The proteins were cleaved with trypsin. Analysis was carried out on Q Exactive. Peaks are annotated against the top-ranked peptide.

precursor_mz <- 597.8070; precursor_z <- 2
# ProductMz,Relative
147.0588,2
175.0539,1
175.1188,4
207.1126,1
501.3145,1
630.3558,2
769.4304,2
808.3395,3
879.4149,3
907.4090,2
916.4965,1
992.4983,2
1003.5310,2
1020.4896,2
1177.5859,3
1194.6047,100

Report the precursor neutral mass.
1193.599 Da, which is the difference m/z − 1.00728 multiplied by 2.

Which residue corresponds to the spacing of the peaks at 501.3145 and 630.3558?
Spacing 129.0413 -> glutamate (E), residue mass 129.0426.

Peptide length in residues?
10 amino acid residues.

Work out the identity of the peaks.
175.1188 = y1 +R, 501.3145 = y4 +NVL, 630.3558 = y5 +E, 175.0539 = b2 +CA, 808.3395 = b7, 907.4090 = b8 +V, 1020.4896 = b9 +L, 769.4304 = y6-NH3, 916.4965 = y7-NH3, 1003.5310 = y8-NH3, 147.0588 = a2, 879.4149 = a8, 992.4983 = a9, 1194.6047 = prec

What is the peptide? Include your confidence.
CASFRENVLR
Reliability: 0.99

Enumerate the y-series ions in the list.
y1, y4 and y5.

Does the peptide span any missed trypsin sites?
1; cleavage was missed after R5.